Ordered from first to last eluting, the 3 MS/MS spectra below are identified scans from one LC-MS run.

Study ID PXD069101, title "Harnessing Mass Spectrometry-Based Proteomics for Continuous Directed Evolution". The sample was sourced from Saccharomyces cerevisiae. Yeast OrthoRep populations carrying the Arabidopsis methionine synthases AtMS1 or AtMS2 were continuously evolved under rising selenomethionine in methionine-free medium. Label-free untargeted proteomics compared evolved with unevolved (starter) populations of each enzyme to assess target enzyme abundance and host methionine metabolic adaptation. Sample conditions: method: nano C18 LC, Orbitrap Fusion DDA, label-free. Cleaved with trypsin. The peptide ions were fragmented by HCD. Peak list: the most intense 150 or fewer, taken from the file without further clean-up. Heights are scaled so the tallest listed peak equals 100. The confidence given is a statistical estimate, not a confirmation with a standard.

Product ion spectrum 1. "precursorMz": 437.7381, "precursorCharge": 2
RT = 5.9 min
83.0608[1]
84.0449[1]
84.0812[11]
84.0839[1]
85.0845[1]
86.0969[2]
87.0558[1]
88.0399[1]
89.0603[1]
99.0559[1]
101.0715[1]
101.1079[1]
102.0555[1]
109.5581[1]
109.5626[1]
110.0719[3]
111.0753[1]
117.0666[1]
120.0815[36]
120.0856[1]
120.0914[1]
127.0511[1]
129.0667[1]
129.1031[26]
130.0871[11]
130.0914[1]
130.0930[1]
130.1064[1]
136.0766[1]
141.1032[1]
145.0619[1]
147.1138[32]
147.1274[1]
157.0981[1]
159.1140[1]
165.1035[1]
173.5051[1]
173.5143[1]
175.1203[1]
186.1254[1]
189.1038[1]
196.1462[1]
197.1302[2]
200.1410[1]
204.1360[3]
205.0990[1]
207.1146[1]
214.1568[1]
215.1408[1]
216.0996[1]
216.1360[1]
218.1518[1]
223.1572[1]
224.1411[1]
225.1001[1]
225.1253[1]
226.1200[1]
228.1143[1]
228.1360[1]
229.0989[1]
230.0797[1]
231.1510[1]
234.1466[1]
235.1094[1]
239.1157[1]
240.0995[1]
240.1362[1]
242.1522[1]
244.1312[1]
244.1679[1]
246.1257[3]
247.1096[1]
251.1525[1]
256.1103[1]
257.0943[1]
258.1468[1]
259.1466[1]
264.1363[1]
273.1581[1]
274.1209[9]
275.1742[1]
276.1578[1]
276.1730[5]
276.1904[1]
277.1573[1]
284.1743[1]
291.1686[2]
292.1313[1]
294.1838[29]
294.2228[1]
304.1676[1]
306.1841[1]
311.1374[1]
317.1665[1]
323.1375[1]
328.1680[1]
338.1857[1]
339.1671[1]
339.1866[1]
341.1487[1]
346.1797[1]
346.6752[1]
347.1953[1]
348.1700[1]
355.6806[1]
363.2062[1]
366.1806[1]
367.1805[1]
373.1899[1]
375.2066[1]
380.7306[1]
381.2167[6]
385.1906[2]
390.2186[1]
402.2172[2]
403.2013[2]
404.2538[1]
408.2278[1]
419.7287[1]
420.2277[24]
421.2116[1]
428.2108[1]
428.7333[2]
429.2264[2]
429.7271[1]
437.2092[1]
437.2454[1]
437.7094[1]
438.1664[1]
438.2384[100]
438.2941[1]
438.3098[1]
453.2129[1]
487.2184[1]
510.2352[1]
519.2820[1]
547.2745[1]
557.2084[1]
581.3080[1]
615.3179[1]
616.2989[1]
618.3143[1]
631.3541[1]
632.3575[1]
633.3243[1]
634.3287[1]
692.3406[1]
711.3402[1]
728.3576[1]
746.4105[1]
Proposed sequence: QLNDKEK
Probability: 0.99
Mods: none
Formula: C36H63N11O14
Matched intensity: 27%
Organism: Saccharomyces cerevisiae
Neutral mass: 873.462 Da
Order taken from the database: none
Fragment assignments: 147.1138 (y1), 129.1031 (y1-18), 130.0871 (y1-17), 84.0812 (immonium K-17), 429.2264 (p-17^2), 428.7333 (p-18^2), 86.0969 (immonium L/I), 633.3243 (y5), 101.1079 (immonium K), 84.0449 (immonium E-18), 214.1568 (a2), 404.2538 (y3), 519.2820 (y4), 258.1468 (y2-18), 453.2129 (b4-18), 616.2989 (y5-17), 87.0558 (immonium N), 276.1578 (y2), 101.0715 (a1), 102.0555 (immonium E), 224.1411 (b2-18), 487.2184 (int. NDKE), 225.1253 (b2-17), 338.1857 (b3-18), 429.7271 (p-17^2 isotope), 85.0845 (immonium K-17 isotope), 317.1665 (y5^2), 746.4105 (y6), 711.3402 (b6-17), 581.3080 (b5-18), 355.6806 (b6-18^2), 88.0399 (immonium D), 339.1671 (b3-17), 728.3576 (b6), 615.3179 (y5-18), 242.1522 (b2), 634.3287 (y5 isotope)

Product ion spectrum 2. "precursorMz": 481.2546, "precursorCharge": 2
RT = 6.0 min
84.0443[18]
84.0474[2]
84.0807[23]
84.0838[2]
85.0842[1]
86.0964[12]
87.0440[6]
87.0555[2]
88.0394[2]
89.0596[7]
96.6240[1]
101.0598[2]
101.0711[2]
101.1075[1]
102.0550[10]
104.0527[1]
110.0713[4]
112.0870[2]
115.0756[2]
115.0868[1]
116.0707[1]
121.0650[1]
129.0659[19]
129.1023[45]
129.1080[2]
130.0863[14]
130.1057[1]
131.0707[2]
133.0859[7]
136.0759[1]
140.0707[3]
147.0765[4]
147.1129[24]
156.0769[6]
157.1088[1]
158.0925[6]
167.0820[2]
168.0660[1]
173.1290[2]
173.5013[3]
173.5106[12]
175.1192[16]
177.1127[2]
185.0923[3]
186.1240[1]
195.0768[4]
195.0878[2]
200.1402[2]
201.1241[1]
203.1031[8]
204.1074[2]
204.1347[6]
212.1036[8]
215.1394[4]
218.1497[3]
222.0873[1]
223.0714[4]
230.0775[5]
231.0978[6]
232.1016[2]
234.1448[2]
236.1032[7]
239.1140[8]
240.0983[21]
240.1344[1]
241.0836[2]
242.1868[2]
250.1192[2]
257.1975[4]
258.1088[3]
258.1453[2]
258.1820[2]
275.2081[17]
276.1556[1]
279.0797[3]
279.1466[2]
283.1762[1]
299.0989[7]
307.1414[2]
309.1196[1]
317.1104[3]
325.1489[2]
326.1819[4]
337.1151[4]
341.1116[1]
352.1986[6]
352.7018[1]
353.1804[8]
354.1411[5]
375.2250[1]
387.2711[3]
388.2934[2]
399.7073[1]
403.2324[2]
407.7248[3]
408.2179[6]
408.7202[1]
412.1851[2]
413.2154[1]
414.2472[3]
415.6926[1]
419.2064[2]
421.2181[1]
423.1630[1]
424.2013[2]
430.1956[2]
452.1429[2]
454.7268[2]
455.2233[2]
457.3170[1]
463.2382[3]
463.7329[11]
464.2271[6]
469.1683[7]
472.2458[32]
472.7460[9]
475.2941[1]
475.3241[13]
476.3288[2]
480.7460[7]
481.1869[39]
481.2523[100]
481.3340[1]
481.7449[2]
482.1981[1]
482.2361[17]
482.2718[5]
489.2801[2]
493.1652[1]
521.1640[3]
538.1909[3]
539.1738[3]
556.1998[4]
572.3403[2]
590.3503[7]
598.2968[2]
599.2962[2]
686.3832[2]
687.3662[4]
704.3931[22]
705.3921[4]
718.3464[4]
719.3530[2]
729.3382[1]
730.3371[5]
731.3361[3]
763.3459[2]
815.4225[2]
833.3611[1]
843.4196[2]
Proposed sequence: EQNDSIKK
Probability: 0.99
Mods: none
Formula: C39H68N12O16
Matched intensity: 52%
Organism: Saccharomyces cerevisiae
Neutral mass: 960.495 Da
Order taken from the database: E1-Q2
Fragment assignments: 481.2523 (p^2), 129.1023 (y1-18), 472.2458 (p-18^2), 147.1129 (y1), 84.0807 (immonium K-17), 704.3931 (y6), 240.0983 (b2-18), 84.0443 (immonium E-18), 275.2081 (y2), 130.0863 (y1-17), 475.3241 (y4), 86.0964 (immonium L/I), 102.0550 (a1), 472.7460 (p-18^2 isotope), 590.3503 (y5), 469.1683 (b4-18), 299.0989 (int. NDS-18), 408.2179 (y7-17^2), 354.1411 (b3-18), 556.1998 (b5-18), 257.1975 (y2-18), 687.3662 (y6-17), 705.3921 (y6 isotope), 258.1088 (b2), 317.1104 (int. NDS), 407.7248 (y7-18^2), 476.3288 (y4 isotope), 686.3832 (y6-18), 101.0711 (immonium Q), 430.1956 (int. NDSI), 388.2934 (y3), 572.3403 (y5-18), 87.0555 (immonium N), 241.0836 (b2-17), 88.0394 (immonium D), 815.4225 (y7-17), 258.1820 (y2-17), 101.1075 (immonium K), 85.0842 (immonium K-17 isotope), 408.7202 (y7-17^2 isotope), 130.1057 (y1-18 isotope), 457.3170 (y4-18)

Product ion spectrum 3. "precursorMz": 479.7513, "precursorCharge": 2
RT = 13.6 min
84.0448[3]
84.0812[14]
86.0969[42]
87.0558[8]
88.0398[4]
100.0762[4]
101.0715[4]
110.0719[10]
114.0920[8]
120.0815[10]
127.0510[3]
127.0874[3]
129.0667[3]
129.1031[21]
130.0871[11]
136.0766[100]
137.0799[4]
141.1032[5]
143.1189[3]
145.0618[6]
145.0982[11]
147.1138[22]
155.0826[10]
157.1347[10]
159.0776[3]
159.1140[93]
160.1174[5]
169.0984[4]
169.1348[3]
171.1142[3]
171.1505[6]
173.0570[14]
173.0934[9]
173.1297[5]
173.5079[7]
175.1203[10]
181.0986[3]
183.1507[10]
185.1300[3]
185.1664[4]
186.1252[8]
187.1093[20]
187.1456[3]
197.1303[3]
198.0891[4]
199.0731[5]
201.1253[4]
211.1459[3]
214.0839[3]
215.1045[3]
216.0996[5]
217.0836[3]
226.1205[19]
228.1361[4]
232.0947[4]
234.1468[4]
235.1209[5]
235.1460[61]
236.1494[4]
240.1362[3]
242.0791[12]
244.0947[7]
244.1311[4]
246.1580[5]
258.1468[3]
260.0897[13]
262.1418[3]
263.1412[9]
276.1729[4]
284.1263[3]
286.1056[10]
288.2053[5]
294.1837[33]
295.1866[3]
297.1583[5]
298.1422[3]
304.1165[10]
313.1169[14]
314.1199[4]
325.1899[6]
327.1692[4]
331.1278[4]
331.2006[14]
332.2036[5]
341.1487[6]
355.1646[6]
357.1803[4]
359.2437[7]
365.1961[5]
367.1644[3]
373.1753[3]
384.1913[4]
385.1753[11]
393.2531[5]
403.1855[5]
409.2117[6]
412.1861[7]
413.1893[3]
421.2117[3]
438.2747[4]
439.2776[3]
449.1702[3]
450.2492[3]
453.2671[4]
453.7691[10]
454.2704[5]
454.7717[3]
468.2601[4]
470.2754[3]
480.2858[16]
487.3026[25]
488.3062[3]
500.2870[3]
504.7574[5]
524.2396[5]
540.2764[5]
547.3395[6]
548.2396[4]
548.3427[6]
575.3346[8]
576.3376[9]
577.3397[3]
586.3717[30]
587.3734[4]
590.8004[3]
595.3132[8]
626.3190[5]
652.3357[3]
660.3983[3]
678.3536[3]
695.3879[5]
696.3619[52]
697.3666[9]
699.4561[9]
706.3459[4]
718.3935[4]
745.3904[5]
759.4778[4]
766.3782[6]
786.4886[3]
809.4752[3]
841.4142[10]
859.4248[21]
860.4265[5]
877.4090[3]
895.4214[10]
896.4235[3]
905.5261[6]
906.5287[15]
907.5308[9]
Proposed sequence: VYTDSVFK
Probability: 0.99
Mods: none
Formula: C45H67N9O14
Matched intensity: 34%
Organism: Saccharomyces cerevisiae
Neutral mass: 957.488 Da
Order taken from the database: D4-S5
Fragment assignments: 136.0766 (immonium Y), 235.1460 (a2), 696.3619 (y6), 294.1837 (y2), 147.1138 (y1), 859.4248 (y7), 129.1031 (y1-18), 84.0812 (immonium K-17), 130.0871 (y1-17), 120.0815 (immonium F), 286.1056 (int. TDS-18), 841.4142 (y7-18), 304.1165 (int. TDS), 697.3666 (y6 isotope), 263.1412 (b2), 595.3132 (y5), 403.1855 (int. TDSV), 860.4265 (y7 isotope), 393.2531 (y3), 276.1729 (y2-18), 88.0398 (immonium D), 137.0799 (immonium Y isotope), 548.2396 (b5-18), 236.1494 (a2 isotope), 421.2117 (y7-18^2), 295.1866 (y2 isotope), 678.3536 (y6-18)
Looks chimeric with: DGSLVQIAR/2 at m/z 479.77, with 173.0570 (b2), 175.1203 (y1), 246.1580 (y2), 260.0897 (b3), 359.2437 (y3), 373.1753 (b4), 487.3026 (y4), 586.3717 (y5), 699.4561 (y6), 786.4886 (y7)